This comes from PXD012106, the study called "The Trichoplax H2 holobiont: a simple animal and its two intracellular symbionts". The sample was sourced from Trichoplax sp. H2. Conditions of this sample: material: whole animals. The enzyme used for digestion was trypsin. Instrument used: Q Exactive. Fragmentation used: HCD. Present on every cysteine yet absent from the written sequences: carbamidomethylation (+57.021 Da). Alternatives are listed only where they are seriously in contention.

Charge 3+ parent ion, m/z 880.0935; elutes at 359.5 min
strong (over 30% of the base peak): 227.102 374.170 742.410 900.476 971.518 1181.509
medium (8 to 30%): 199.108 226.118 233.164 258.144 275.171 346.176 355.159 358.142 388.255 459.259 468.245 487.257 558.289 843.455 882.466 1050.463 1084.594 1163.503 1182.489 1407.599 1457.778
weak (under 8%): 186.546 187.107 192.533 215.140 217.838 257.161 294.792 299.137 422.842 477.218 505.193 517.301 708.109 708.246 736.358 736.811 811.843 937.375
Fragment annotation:
ion	m/z
y2	275.171
y3	388.255
y4	517.301
y6	742.410
y7	843.455
y8	900.476
y9	971.518
y10	1084.594
y13	1457.778
b10	937.375
b11	1050.463
b12	1181.509
b14	1407.599
y2-H2O	257.161
y2-NH3	258.144
y8-H2O	882.466
b4-H2O	299.137
b12-H2O	1163.503
int TP	199.108
int PQ	226.118
int PE	227.102
int PQE	355.159
int MPE	358.142
int PEF	374.170
int PQEL	468.245
int PEFL	487.257
int PEFLA	558.289
Suggested sequence: AGSTNCGAAFIMPEFLAGTPQELQK [99%]
PTMs: only the fixed ones
Molecular formula: C115H180N30O37S2
Monoisotopic mass: 2637.2567 Da
Cleavages seen: 12 of 24
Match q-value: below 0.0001
Precursor neutral mass: 2637.259 Da
Residues whose order the peaks leave open: A1-F10, P13-E14, P20-Q21, Q24-K25